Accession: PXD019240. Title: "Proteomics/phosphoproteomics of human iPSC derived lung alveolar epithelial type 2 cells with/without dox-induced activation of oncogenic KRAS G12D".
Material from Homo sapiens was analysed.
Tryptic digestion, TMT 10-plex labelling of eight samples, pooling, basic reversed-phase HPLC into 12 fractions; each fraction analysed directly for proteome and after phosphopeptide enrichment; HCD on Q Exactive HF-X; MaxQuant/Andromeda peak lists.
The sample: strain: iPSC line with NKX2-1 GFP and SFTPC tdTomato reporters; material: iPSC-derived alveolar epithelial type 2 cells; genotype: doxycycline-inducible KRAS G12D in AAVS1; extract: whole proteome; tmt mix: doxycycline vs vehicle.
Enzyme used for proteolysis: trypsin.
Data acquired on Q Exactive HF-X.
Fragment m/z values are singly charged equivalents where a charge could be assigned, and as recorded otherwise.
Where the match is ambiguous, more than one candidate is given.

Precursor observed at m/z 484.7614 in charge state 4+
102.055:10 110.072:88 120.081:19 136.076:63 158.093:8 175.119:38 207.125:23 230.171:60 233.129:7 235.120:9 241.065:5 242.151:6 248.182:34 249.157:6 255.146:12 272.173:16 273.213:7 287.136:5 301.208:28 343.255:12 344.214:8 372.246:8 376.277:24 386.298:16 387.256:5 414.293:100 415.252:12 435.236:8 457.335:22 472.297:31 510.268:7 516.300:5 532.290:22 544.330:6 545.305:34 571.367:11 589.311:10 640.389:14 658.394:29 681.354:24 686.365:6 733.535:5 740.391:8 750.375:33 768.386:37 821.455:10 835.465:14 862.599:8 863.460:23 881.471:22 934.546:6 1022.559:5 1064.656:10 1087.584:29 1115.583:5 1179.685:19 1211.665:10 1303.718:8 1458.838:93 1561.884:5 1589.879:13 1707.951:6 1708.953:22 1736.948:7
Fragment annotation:
  175.119 y1 +R
  545.305 y5
  658.394 y6 +L
  821.455 y7 +Y
  344.214 b1 +(tmt)-N
  415.252 b2 +A
  681.354 b4 +EH
  768.386 b5 +S
  881.471 b6 +L
  1115.583 b8 +PH
  158.093 y1-NH3
  287.136 y2-NH3
  750.375 b5-H2O
  863.460 b6-H2O
  387.256 a2
  516.300 a3
  740.391 a5
  1087.584 a8
  242.151 int(LGA)
  435.236 int(HSLP)
  102.055 imm. E
  110.072 imm. H
  136.076 imm. Y
  230.171 cleaved tag
Candidate sequences:
- (tmt)-NAEHSLPHYLGALER (prob. 99%)
Modifications: a TMT 6/10/11-plex tag on the N-terminus
Chemical formula: C83[13C]4H135N24[15N]O25
Theoretical neutral mass: 1935.0165 Da
Error: -0.0 ppm
Share of listed intensity explained: 45%
Organism: Homo sapiens
Measured neutral mass: 1935.016 Da
Order taken from the database: E3-H4, P7-H8, G11-E14